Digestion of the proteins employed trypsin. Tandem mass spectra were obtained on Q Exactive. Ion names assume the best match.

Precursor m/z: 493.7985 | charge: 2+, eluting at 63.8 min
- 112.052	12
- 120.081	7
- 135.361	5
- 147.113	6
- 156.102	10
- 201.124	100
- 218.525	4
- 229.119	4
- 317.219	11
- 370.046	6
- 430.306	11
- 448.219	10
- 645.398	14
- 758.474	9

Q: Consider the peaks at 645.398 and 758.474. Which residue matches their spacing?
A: The separation is 113.076, consistent with leucine or isoleucine (L/I) at residue mass 113.084.

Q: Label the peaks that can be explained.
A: y1 = 147.113, y3 = 317.219, y4 = 430.306, y6 = 645.398, y7 = 758.474, b2 = 229.119, a2 = 201.124

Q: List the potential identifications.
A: DILNTLAVK, probability 0.95

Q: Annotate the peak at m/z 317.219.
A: The peak at m/z 317.219 comes from y3, that is, the last 3 residues (AVK), charge 1+.

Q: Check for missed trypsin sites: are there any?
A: None were missed.